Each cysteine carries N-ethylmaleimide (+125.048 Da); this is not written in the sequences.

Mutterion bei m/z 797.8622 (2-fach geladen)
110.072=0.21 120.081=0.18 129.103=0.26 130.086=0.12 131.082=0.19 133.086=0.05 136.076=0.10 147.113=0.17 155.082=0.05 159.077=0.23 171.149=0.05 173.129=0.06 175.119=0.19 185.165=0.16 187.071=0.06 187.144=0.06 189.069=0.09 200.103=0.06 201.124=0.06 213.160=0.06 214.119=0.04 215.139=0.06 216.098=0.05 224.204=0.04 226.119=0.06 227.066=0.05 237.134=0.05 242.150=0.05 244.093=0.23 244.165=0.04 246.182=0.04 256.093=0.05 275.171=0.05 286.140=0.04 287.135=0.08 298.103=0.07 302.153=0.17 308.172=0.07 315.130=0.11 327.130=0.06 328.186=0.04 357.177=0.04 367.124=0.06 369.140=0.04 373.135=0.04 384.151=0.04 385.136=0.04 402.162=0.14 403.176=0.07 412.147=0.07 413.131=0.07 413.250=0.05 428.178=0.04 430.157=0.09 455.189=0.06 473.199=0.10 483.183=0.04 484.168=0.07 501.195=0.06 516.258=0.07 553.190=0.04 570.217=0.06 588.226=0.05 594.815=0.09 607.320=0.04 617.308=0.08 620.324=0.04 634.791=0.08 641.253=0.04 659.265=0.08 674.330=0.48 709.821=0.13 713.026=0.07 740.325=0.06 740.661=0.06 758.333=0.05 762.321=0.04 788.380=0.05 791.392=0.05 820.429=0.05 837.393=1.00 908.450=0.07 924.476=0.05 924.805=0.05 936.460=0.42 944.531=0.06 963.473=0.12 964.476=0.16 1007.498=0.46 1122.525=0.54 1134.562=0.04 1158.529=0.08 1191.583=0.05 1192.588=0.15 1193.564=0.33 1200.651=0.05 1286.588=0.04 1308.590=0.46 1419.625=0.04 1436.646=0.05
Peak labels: 131.08 a2, 136.08 immonium Y, 159.08 b2, 175.12 y1, 187.07 internal DA, 187.14 internal TL-28, 200.10 internal AQ, 215.14 internal TL, 216.10 internal QD-28, 244.09 internal QD, 286.14 internal DAV, 287.14 b3, 315.13 internal AQD, 357.18 internal ADAV, 373.14 internal DADA, 384.15 b4-18, 385.14 b4-17, 402.16 b4, 403.18 y2, 430.16 internal QDAD, 455.19 b5-18, 473.20 b5, 516.26 y3, 570.22 b6-18, 588.23 b6, 617.31 y4, 641.25 b7-18, 659.27 b7, 674.33 y5, 709.82 y12-18^2, 740.33 b8-18, 758.33 b8, 837.39 y6, 936.46 y7, 1007.50 y8, 1122.53 y9, 1193.56 y10, 1308.59 y11, 1419.63 y12-17, 1436.65 y12
Peptide call: SAQDADAVYGTLCR
Estimated probability: 0.99
Close rivals: none in contention
Elemental formula: C66H103N19O25S
Calculated monoisotopic mass: 1593.7093 Da
Precursor mass error: +0.3 ppm
Matched intensity: 60%
Bonds covered: 12 of 13
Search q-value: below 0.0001
Stretches of unproven order: S1-A2

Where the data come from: The sample is from Drosophila melanogaster. Sample details: strain: S2R+; material: cells; genotype: control knockdown (lacZ dsRNA). The protein sample was treated with trypsin for digestion. The mass spectrometer used was Q Exactive Plus, with HCD as the fragmentation method.